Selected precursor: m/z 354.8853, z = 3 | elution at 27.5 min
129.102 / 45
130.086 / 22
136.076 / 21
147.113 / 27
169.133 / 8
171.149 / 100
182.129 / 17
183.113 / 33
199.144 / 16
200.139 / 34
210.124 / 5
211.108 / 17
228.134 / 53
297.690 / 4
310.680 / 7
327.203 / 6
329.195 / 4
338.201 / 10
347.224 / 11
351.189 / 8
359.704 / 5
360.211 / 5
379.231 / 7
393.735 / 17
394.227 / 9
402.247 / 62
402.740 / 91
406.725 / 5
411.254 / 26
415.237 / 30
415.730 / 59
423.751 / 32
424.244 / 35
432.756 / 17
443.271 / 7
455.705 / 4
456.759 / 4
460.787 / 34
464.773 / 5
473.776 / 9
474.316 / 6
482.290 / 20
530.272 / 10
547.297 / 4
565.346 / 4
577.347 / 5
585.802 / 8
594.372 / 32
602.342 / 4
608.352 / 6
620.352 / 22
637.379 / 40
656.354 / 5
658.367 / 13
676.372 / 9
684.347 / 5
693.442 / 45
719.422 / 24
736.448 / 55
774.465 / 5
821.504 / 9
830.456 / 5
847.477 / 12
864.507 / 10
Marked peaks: 129.102 y1-H2O | 130.086 y1-NH3 | 136.076 imm. Y | 147.113 y1 | 171.149 a2 | 199.144 b2 | 310.680 y4-NH3++ | 327.203 b3 | 360.211 y5-NH3++ | 424.244 y6-NH3++ | 432.756 y6++ | 473.776 y7-NH3++ | 474.316 y3 | 482.290 y7++ | 547.297 int. QVYR | 620.352 y4-NH3 | 637.379 y4 | 719.422 y5-NH3 | 736.448 y5 | 847.477 y6-NH3 | 864.507 y6
Peptide: VVQVYRK[Carbamyl]K (more likely than not)
Measured neutral mass: 1061.634 Da

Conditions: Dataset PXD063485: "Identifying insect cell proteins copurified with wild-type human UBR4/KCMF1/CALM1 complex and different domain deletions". The sample material stems from Trichoplusia ni. Recorded for this sample: strain: High Five cells; material: purified recombinant human UBR4/KCMF1/CALM1 complex with copurified insect proteins; extract: HisTrap affinity and size-exclusion purification. Protein digestion was performed with trypsin. The mass spectrometer used was Orbitrap Exploris 480, with HCD as the fragmentation method.